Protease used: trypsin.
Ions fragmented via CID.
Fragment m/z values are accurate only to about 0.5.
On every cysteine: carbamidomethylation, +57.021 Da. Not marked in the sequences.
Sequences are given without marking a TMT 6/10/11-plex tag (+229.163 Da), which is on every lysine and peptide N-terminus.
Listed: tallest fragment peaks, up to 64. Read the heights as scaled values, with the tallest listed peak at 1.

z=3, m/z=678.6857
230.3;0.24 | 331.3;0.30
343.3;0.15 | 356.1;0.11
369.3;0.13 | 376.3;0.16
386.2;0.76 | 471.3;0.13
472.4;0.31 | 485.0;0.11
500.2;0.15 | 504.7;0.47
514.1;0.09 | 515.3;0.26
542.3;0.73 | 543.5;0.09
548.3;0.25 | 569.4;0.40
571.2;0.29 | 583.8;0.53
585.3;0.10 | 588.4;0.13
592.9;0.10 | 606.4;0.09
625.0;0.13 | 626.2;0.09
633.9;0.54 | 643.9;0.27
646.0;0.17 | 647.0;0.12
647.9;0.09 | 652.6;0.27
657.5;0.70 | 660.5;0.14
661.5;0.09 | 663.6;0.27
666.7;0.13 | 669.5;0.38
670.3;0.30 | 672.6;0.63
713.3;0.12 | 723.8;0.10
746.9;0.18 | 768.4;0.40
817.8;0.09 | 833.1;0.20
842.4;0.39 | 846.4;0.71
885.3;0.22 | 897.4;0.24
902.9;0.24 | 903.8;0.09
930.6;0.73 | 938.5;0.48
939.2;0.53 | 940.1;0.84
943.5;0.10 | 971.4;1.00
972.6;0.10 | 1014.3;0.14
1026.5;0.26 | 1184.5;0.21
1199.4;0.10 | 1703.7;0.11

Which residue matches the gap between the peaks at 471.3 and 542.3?
The distance between the peaks is 71.0, which fits the residue mass of alanine (A), 71.0.

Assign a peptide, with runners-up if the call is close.
LGAAPEEESAYVAGERR
Certainty: confident, 99%
Other possibilities: -

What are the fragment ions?
331.3 y2, 343.3 b1, 471.3 b3, 500.2 y4-NH3, 504.7 y9 2+, 514.1 b8 2+, 542.3 b4, 543.5 b4 isotope, 548.3 b9-H2O 2+, 569.4 y10 2+, 571.2 y5-NH3, 583.8 b10-H2O 2+, 588.4 y5, 592.9 b10 2+, 625.0 y11-H2O 2+, 633.9 y11 2+, 672.6 precursor-H2O 3+, 723.8 b12 2+, 746.9 y13 2+, 768.4 b6, 817.8 y15 2+, 846.4 y16 2+, 897.4 b7, 930.6 b16 2+, 1026.5 b8, 1184.5 b10, 1703.7 b15

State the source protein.
NSFL1 cofactor p47 (Nsfl1c, Q9CZ44), residues 157 to 173.

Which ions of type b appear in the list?
b1, b3, b4, b6, b7, b8, b10, b12, b15 and b16.